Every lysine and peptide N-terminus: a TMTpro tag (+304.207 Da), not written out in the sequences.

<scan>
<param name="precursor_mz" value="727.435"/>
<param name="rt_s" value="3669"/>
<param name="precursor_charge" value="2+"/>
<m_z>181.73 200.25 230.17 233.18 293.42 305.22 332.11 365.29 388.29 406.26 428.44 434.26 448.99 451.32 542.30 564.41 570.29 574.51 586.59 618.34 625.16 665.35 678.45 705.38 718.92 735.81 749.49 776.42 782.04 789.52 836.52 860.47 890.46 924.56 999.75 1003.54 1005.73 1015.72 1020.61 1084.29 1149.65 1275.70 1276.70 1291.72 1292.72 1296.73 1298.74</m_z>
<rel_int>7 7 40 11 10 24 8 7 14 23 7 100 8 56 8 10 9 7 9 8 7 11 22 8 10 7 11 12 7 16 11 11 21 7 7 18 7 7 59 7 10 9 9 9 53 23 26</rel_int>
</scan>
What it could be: {"EPSSANLK": "99%"}
PTMs: only the fixed ones
Formula: C51[13C]14H110N12[15N]4O20
Calculated mass: 1452.8433 Da
Taxon: Mus musculus
Observed mass: 1452.855 Da
Residues the ladder does not order: P2-S3
Peak annotations:
- 305.22: cleaved tag
- 406.26: a1
- 434.26: b1
- 451.32: y1
- 564.41: y2
- 570.29: internal PSSANL
- 618.34: b3
- 678.45: y3
- 705.38: b4
- 718.92: prec-NH3^2
- 749.49: y4
- 776.42: b5
- 836.52: y5
- 890.46: b6
- 1003.54: b7
- 1020.61: y7

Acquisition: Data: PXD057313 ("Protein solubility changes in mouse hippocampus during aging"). Biological source: Mus musculus. Peptides were generated by digestion with trypsin. Acquisition details: instrument Orbitrap Exploris 480, fragmentation HCD.